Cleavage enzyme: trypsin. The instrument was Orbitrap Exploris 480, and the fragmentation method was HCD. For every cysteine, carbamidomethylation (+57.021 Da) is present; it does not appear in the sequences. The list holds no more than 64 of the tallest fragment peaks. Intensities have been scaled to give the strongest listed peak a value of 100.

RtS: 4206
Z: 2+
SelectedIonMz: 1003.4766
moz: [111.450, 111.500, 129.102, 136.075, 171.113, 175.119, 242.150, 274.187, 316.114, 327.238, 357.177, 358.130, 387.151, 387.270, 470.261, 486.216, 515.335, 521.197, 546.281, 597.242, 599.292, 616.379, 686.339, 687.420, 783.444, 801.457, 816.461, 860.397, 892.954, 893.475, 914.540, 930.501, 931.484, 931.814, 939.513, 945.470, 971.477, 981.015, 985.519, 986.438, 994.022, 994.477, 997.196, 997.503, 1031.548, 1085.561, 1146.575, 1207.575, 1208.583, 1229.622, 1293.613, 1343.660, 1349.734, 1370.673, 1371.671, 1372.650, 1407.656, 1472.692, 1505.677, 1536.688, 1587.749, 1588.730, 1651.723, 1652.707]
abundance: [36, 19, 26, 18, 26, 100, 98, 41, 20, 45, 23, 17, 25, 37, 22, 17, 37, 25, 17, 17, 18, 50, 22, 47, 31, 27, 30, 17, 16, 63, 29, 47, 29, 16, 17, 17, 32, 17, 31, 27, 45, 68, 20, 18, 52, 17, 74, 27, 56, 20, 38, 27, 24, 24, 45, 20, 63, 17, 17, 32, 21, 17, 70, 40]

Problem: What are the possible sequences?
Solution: LGAIDENM(ox)DTNEATQLVR [very strong]

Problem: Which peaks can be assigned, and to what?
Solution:
ion	m/z
y1	175.12
b3	242.15
y10	1146.58
y14	1651.72
precursor-H2O^2	994.48
y12	1407.66
y9	1031.55
y5	616.38
y6	687.42
y8	930.50
y2	274.19
y11	1293.61
y3	387.27
y4	515.34
y13	1536.69
precursor-CH4SO^2	971.48
y7	816.46
y12-CH4SO	1343.66
b2	171.11
int(GAID)	357.18
b5	470.26
y13-CH4SO	1472.69